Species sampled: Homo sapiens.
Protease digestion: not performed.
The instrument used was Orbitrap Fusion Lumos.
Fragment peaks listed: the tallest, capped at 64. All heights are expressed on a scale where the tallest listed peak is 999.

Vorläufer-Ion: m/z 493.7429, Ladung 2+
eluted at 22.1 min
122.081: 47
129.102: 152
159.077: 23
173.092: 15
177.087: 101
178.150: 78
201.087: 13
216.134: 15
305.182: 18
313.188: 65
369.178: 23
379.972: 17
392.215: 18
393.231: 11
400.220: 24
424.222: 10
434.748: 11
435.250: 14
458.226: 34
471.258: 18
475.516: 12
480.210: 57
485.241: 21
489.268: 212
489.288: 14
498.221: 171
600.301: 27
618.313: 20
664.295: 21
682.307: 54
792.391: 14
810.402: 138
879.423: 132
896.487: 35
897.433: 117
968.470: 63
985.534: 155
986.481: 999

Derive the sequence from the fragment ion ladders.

For the precursor at m/z 493.7429 in charge state 2+, the neutral mass is 985.471 Da.

y series, read from the C-terminus, beginning at water plus a proton (19.018):
y2 177.087: +158.069 = tentatively A + S, or G + T, order unknown
y3 305.182: +128.095 = K
y4 392.215: +87.033 = S
y5 489.268: +97.053 = P
y6 618.313: +129.045 = E
Last y ion to MH+: 368.17 = a gap of unknown composition

The b series goes from the N-terminus, and its starting value is a proton (1.007):
b 369.178: +368.171 = a gap of unknown composition
b 498.221: +129.043 = E
b 682.307: +184.086 = tentatively P + S, order unknown
b 810.402: +128.095 = K
b 897.433: +87.031 = S
Delta mass, final b ion to full peptide (MH+ minus water): 71.03 = A

From these steps alone: {368.171}EPSKSA.

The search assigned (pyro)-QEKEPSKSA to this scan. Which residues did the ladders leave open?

368.171 = (pyro)-QEK (calculated 368.170)
Its calculated mass is 985.472 Da, and the precursor gives 985.471.

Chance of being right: 99%
Peak labels:
y(2)-H2O	159.08
y(2)	177.09
y(3)	305.18
PSK internal	313.19
b(3)	369.18
y(4)	392.22
PSKS internal	400.22
y(5)-H2O	471.26
b(4)-H2O	480.21
y(5)	489.27
b(4)	498.22
y(6)-H2O	600.30
y(6)	618.31
b(6)-H2O	664.30
b(6)	682.31
b(7)-H2O	792.39
b(7)	810.40
b(8)-H2O	879.42
b(8)	897.43
precursor	986.48